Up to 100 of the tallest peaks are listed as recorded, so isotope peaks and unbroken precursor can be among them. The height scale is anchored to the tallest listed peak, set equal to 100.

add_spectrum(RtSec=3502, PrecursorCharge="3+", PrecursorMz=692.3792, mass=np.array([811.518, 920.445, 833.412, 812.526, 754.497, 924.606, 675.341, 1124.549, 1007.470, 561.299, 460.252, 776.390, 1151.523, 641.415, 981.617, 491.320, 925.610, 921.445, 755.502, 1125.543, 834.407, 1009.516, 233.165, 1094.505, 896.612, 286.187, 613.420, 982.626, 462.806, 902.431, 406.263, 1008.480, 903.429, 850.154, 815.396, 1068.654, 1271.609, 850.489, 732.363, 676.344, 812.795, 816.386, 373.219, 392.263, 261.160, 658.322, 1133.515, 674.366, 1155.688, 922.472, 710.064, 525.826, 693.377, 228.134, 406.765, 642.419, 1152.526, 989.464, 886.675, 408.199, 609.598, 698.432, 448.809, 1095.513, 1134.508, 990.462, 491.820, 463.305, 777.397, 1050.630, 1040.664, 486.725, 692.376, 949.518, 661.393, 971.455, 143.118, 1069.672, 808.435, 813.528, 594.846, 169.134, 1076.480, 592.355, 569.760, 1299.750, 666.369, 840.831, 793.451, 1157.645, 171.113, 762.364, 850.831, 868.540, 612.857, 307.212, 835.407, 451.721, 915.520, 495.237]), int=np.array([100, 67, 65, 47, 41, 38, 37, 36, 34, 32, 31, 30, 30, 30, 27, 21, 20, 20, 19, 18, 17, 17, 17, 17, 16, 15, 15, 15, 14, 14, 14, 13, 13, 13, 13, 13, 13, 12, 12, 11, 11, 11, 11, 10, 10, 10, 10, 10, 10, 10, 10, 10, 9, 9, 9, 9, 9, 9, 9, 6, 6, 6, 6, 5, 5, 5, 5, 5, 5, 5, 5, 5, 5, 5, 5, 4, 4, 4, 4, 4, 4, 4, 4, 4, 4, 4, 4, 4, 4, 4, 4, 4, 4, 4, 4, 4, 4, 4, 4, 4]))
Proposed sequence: IR(me)FPILGLGSSSGTNTSSPR(me) (0.85)
Mods: methylation on R2 and methylation on R20
Monoisotopic mass: 2074.1171 Da
Precursor error: -0.6 ppm
Cleavages seen: 14 of 19
Species: Homo sapiens
Observed mass: 2074.116 Da
Explained peaks: [(286.187, "y2+ +PR(me)"), (373.219, "y3+ +S"), (460.252, "y4+ +S"), (561.299, "y5+ +T"), (675.341, "y6+ +N"), (776.390, "y7+ +T"), (833.412, "y8+ +G"), (920.445, "y9+ +S"), (1007.470, "y10+ +S"), (1094.505, "y11+ +S"), (1151.523, "y12+ +G"), (641.415, "b5+"), (754.497, "b6+ +L"), (811.518, "b7+ +G"), (406.263, "b7++"), (924.606, "b8+ +L"), (462.806, "b8++"), (981.617, "b9+ +G"), (491.320, "b9++"), (1068.654, "b10+ +S"), (1155.688, "b11+ +S"), (1299.750, "b13+ +SG"), (808.435, "b16++ +TNT"), (658.322, "y6-NH3+"), (815.396, "y8-H2O+"), (816.386, "y8-NH3+"), (408.199, "y8-H2O++"), (902.431, "y9-H2O+"), (451.721, "y9-H2O++"), (989.464, "y10-H2O+"), (495.237, "y10-H2O++"), (1133.515, "y12-H2O+"), (525.826, "b10-H2O++"), (612.857, "b12-H2O++"), (613.420, "a5+"), (896.612, "a8+"), (1040.664, "a10+"), (692.376, "precursor+++"), (143.118, "int LG-CO"), (171.113, "int LG"), (228.134, "int GLG"), (406.765, "b7++ iso1"), (463.305, "b8++ iso1"), (491.820, "b9++ iso1"), (642.419, "b5+ iso1"), (676.344, "y6+ iso1"), (755.502, "b6+ iso1"), (777.397, "y7+ iso1"), (812.526, "b7+ iso1"), (813.528, "b7+ iso2"), (903.429, "y9-H2O+ iso1"), (921.445, "y9+ iso1"), (925.610, "b8+ iso1"), (982.626, "b9+ iso1"), (990.462, "y10-H2O+ iso1"), (1008.480, "y10+ iso1"), (1095.513, "y11+ iso1"), (1152.526, "y12+ iso1")]

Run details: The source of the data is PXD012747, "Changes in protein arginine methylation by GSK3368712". Species sampled: Homo sapiens. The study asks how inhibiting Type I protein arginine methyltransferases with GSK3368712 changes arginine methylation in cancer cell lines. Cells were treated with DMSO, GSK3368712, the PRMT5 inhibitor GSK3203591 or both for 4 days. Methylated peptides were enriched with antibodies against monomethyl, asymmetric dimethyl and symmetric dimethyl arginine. The protease here was trypsin. The method of fragmentation was HCD.